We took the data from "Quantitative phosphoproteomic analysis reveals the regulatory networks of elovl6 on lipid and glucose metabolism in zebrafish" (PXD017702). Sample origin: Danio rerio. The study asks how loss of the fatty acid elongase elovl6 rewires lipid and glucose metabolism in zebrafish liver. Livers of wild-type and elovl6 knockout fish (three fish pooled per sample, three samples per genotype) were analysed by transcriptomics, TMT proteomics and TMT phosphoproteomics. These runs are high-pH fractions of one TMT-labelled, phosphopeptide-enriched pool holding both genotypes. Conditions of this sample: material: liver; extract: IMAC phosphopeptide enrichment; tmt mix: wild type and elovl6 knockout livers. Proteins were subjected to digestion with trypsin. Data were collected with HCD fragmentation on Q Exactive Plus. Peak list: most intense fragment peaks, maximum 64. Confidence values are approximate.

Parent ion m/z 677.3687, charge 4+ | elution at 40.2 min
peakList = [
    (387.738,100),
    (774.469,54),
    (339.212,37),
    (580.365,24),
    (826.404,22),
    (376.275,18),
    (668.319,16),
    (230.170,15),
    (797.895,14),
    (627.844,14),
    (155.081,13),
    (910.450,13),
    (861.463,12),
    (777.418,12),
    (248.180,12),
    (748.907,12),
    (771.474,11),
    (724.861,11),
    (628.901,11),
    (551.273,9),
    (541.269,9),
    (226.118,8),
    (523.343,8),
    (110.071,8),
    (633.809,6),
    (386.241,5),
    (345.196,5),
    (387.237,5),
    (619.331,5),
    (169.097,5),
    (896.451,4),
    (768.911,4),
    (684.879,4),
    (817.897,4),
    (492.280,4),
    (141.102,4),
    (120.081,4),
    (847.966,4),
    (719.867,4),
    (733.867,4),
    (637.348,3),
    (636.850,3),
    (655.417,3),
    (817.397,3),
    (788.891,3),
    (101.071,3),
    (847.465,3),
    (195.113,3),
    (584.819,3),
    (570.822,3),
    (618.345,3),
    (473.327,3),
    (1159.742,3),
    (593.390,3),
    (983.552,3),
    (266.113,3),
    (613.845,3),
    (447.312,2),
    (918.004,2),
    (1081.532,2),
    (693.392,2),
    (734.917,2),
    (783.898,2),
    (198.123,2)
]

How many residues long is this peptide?
The peptide has 19 residues.

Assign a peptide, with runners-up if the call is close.
#1 (+229.16)-DK(+229.16)S(+79.97)PDGQSLQGPALPPGFK(+229.16) 0.99

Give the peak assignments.
Imm-Q 101.071; Imm-F 120.081; internal-PA-CO 141.102; internal-GP 155.081; internal-PA 169.097; internal-PP 195.113; internal-GPA 226.118; whole tag 230.170; y4++ 339.212; b1 345.196; y1 376.275; b3-H3PO4++ 386.241; y5++ 387.738; b5-H3PO4++ 492.280; y2 523.343; b5++ 541.269; y3 580.365; b7-H3PO4++ 584.819; b7++ 633.809; b8-H2O++ 668.319; b9-H3PO4++ 684.879; b9-H2O++ 724.861; b9++ 733.867; b10-H3PO4++ 748.907; b3-H3PO4 771.474; y5 774.469; b11-H3PO4++ 777.418; b10-H2O++ 788.891; b10++ 797.895; b11-H2O++ 817.397; b11-NH3++ 817.897; b11++ 826.404; b13-H3PO4++ 861.463; b13++ 910.450; b14-H3PO4++ 918.004; b5-H3PO4 983.552; b5 1081.532

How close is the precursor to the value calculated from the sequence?
The computed m/z is 677.3672; the error is therefore +2.2 ppm.